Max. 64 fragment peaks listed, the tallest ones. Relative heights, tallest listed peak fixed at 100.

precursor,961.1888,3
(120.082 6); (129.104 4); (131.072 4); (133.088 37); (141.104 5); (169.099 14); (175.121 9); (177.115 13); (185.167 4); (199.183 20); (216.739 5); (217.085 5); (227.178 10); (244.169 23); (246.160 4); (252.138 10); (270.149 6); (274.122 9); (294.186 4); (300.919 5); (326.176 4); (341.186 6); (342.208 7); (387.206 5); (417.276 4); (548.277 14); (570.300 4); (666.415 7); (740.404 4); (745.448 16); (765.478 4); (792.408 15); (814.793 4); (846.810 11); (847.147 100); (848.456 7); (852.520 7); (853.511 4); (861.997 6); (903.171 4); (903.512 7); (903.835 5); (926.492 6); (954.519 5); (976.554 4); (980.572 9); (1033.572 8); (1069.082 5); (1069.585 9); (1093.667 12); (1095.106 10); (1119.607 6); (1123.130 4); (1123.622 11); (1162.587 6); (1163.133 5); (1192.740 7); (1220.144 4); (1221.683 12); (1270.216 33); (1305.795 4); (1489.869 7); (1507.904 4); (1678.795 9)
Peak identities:
y1+: 175.121
y5+: 666.415
y6+: 765.478
y7+: 852.520
y8+: 980.572
y9+: 1093.667
y10+: 1192.740
y11+: 1305.795
y12+: 1507.904
y14++: 861.997
y17++: 1033.572
y18++: 1069.082
y19++: 1119.607
y20++: 1163.133
y21++: 1220.144
b2+: 227.178
b3+: 342.208
y12-H2O+: 1489.869
y12-H2O++: 745.448
a2+: 199.183
y18++ isotope: 1069.585
Top hit: LLDTNSTADDISQW(+15.99)LVIQSVHQLIR
Certainty: good
Close rivals: nothing close
Molecular formula: C126H205N35O42; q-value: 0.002; Neutral mass: 2880.545 Da

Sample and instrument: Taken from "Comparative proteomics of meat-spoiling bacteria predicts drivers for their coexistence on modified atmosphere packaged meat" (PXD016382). Sample conditions: material: bacterial cells; medium: meat simulation medium; time: exponential growth phase. Digestion: trypsin. Mass spectrometer: Q Exactive HF-X. Fragmentation method: HCD.